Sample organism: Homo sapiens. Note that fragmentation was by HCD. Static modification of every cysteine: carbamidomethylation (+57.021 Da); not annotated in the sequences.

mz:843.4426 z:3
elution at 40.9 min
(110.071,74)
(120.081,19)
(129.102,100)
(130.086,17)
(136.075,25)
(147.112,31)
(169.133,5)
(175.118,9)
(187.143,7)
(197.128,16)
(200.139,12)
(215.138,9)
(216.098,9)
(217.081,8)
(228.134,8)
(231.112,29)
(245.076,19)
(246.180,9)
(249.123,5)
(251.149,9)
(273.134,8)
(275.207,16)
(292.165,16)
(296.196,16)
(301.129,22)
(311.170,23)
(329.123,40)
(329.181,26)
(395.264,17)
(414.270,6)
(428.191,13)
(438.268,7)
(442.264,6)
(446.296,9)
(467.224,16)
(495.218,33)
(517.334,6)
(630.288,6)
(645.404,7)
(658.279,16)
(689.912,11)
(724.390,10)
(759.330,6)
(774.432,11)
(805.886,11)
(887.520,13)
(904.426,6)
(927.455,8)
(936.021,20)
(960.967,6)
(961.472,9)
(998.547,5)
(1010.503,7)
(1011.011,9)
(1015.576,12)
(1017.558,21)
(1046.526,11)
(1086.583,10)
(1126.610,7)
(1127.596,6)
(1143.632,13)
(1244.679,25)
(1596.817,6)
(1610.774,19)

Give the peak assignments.
129.102 y1-H2O, 110.071 imm. H, 495.218 b4, 147.112 y1, 136.075 imm. Y, 1017.558 y17++, 936.021 y16++, 120.081 imm. F, 245.076 b2, 130.086 y1-NH3, 275.207 y2, 467.224 a4, 658.279 b5, 689.912 y12++, 724.390 y18+++, 1011.011 b17++ iso1, 961.472 b16++ iso1, 217.081 a2, 438.268 y3, 1010.503 b17++, 630.288 a5, 759.330 b6, 960.967 b16++, 904.426 b15++

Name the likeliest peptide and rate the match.
DELHYTYLDTFGRPVIVAYKK 99%